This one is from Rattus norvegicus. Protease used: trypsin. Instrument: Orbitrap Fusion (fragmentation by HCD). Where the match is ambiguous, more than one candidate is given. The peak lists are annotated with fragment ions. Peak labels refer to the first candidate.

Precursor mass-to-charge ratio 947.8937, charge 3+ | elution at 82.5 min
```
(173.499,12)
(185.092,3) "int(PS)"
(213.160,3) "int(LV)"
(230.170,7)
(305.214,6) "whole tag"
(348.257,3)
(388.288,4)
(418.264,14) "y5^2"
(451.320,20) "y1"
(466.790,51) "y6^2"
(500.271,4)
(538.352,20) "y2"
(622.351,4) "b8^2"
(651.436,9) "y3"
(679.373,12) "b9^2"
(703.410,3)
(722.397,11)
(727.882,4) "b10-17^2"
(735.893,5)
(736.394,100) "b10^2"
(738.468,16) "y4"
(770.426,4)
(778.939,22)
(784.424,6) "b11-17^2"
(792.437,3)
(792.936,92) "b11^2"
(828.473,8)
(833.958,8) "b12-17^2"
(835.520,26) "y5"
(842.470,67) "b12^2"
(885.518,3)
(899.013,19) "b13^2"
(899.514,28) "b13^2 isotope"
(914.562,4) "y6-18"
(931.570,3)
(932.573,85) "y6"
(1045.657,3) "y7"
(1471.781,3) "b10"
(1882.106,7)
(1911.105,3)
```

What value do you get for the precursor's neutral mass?
Taking the proton mass 1.00728 off the m/z and then multiplying by 3 gives 2840.659 Da.

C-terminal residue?
It is lysine (K).

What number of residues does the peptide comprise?
20 residues in total.

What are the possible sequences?
(tmtpro)-SLRPEVEQNNLVLIPPSLSK(tmtpro) (99%)

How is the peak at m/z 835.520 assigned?
The ion observed at m/z 835.520 is y5. It represents the last 5 residues (PSLSK), charge 1+.